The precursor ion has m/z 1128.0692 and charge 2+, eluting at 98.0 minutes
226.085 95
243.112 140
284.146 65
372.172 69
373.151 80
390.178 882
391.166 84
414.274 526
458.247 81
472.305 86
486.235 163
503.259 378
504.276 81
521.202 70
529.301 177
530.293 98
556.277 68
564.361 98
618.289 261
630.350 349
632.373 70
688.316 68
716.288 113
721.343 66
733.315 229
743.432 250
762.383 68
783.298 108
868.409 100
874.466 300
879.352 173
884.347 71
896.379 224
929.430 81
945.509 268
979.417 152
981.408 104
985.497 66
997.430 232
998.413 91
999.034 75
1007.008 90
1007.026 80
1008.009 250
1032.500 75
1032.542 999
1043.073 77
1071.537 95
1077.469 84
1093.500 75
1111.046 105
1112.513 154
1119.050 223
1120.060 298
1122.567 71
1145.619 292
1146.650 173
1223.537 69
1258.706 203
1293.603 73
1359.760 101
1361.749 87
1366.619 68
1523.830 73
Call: NQFIDDYTLLSAMITDGPLK 0.99
Calculated monoisotopic mass: 2254.1191 Da
Precursor error: +2.1 ppm
Intensity explained: 67%
Bond coverage: 15 of 19
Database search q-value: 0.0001
Precursor neutral mass: 2254.124 Da
Residues whose order the peaks leave open: N1-Q2, G17-K20
Labelled peaks:
1032.542  y10
390.178  b3
414.274  y4
503.259  b4
630.350  y6
874.466  y8
1145.619  y11
945.509  y9
618.289  b5
743.432  y7
997.430  b8
733.315  b6
896.379  b7
1119.050  precursor-18^2+
1258.706  y12
529.301  y5
879.352  b7-17
486.235  b4-17
979.417  b8-18
243.112  b2
716.288  b6-17
1359.760  y13
226.085  b2-17
1007.008  y18^2+
373.151  b3-17
1093.500  b9-17
1293.603  b11-17
372.172  b3-18

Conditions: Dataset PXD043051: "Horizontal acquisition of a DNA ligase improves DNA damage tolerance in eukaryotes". Taxon: Adineta vaga. Recorded for this sample: material: whole animal soluble protein extract. Protein digestion was performed with trypsin. The instrument was timsTOF Pro.